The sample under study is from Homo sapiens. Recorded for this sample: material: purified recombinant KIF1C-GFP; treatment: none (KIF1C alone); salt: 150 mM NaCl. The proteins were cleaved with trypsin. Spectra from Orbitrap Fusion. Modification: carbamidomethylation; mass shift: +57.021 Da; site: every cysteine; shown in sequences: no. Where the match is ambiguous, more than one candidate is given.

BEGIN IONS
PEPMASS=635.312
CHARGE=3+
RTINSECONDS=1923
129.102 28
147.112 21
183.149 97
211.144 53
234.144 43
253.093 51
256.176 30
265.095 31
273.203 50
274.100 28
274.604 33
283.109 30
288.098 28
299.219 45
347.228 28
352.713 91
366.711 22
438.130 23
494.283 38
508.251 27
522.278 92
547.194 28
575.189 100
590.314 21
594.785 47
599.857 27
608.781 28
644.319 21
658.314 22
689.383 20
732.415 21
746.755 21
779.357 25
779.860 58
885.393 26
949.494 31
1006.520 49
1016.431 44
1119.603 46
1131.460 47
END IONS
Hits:
- VREHPILGPYVQDLSK and an iron(III) ion in place of three protons (+52.911 Da), position not fixed by the fragments (0.90)
Source protein: Kinesin-like protein KIF1C (KIF1C, O43896)
Position in protein: 168-183
Protein's organism: Homo sapiens
Precursor neutral mass: 1902.914 Da
Ions assigned:
- 147.11: y1
- 234.14: y2
- 347.23: y3
- 590.31: y5
- 689.38: y6
- 949.49: y8
- 1006.52: y9
- 1119.60: y10
- 256.18: b2
- 438.13: b3
- 575.19: b4
- 288.10: b4²⁺
- 779.36: b13²⁺
- 129.10: y1-H2O
- 547.19: a4